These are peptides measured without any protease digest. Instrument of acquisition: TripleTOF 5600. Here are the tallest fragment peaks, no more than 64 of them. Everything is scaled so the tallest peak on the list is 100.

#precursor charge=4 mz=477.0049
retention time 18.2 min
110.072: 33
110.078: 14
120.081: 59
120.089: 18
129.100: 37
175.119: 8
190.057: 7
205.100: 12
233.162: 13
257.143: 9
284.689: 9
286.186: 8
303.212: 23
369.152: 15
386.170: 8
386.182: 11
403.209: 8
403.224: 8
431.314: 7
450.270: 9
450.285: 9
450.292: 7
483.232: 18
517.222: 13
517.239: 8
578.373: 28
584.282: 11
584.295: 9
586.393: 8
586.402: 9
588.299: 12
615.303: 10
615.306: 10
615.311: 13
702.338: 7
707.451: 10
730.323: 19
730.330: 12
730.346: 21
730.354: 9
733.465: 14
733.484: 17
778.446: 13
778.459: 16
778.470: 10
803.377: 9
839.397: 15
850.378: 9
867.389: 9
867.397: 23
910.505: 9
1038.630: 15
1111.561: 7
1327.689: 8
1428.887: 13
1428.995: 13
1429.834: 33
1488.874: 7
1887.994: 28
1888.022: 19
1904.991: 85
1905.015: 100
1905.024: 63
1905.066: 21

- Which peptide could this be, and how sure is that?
  DNRMVNHFIAEFKRK (firm, 99%)

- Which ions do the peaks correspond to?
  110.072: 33 [H immonium]
110.078: 14 [unassigned]
120.081: 59 [F immonium]
120.089: 18 [unassigned]
129.100: 37 [y1-H2O+]
175.119: 8 [unassigned]
190.057: 7 [unassigned]
205.100: 12 [unassigned]
233.162: 13 [unassigned]
257.143: 9 [unassigned]
284.689: 9 [unassigned]
286.186: 8 [y2-NH3+]
303.212: 23 [y2+]
369.152: 15 [b3-NH3+]
386.170: 8 [unassigned]
386.182: 11 [b3+]
403.209: 8 [unassigned]
403.224: 8 [unassigned]
431.314: 7 [y3+]
450.270: 9 [unassigned]
450.285: 9 [unassigned]
450.292: 7 [unassigned]
483.232: 18 [unassigned]
517.222: 13 [b4+]
517.239: 8 [unassigned]
578.373: 28 [y4+]
584.282: 11 [unassigned]
584.295: 9 [unassigned]
586.393: 8 [unassigned]
586.402: 9 [unassigned]
588.299: 12 [unassigned]
615.303: 10 [unassigned]
615.306: 10 [unassigned]
615.311: 13 [unassigned]
702.338: 7 [a6+]
707.451: 10 [unassigned]
730.323: 19 [unassigned]
730.330: 12 [b6+]
730.346: 21 [unassigned]
730.354: 9 [unassigned]
733.465: 14 [unassigned]
733.484: 17 [unassigned]
778.446: 13 [unassigned]
778.459: 16 [y6+]
778.470: 10 [unassigned]
803.377: 9 [unassigned]
839.397: 15 [a7+]
850.378: 9 [b7-NH3+]
867.389: 9 [b7+]
867.397: 23 [unassigned]
910.505: 9 [unassigned]
1038.630: 15 [y8+]
1111.561: 7 [unassigned]
1327.689: 8 [unassigned]
1428.887: 13 [unassigned]
1428.995: 13 [unassigned]
1429.834: 33 [unassigned]
1488.874: 7 [unassigned]
1887.994: 28 [unassigned]
1888.022: 19 [unassigned]
1904.991: 85 [p+]
1905.015: 100 [unassigned]
1905.024: 63 [unassigned]
1905.066: 21 [unassigned]

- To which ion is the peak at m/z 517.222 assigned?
  m/z 517.222 corresponds to b4+, i.e. the first 4 residues (DNRM), charge 1+.

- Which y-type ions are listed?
  y2, y3, y4, y6 and y8.